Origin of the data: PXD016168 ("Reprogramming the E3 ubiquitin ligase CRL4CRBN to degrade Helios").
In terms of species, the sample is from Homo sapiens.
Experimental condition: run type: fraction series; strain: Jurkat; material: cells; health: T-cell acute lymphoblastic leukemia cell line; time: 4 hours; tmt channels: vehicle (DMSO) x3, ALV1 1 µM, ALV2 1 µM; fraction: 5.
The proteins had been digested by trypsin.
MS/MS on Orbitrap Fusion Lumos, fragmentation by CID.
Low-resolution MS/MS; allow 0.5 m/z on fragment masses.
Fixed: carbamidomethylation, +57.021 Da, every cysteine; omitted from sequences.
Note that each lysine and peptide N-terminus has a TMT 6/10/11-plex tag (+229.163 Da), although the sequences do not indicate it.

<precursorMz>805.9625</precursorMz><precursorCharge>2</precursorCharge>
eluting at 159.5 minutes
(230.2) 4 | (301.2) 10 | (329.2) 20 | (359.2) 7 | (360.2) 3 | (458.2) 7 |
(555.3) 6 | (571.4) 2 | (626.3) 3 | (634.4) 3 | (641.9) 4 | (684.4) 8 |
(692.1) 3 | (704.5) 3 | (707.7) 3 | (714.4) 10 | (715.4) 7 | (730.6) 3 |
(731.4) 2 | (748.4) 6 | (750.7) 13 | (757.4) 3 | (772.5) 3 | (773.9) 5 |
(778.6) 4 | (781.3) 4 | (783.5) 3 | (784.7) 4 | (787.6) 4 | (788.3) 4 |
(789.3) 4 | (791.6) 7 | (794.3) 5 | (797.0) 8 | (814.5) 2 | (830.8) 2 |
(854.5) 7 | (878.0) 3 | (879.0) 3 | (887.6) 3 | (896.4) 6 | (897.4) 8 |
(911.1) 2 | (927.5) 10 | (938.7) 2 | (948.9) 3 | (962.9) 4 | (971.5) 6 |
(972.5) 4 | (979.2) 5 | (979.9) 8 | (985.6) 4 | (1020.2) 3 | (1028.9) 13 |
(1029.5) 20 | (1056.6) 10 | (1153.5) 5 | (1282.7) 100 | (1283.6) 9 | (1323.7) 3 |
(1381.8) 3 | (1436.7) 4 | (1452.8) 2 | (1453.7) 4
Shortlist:
1. VPEAMGLPEAVLR: secure
Mods: only the fixed ones | Molecular formula: C69[13C]4H124N17[15N]O20S | Theoretical neutral mass: 1609.9065 Da | Precursor error: +2.5 ppm | Explained intensity: 50% | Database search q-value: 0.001 | Protein match: Inositol 1,4,5-trisphosphate receptor-interacting protein (ITPRIP, Q8IWB1) | Position in protein: 484-496 | Organism: Homo sapiens | Residues the ladder does not order: P2-E3, P8-E9, A10-V11
Explained peaks:
m/z 301.2: a1
m/z 329.2: b1
m/z 458.2: y4
m/z 555.3: b3
m/z 626.3: b4
m/z 641.9: y12²⁺
m/z 684.4: y6
m/z 757.4: b5
m/z 797.0: precursor-H2O²⁺
m/z 814.5: b6
m/z 854.5: y8
m/z 927.5: b7
m/z 985.6: y9
m/z 1056.6: y10
m/z 1153.5: b9
m/z 1282.7: y12
m/z 1283.6: y12 iso1
m/z 1323.7: b11
m/z 1436.7: b12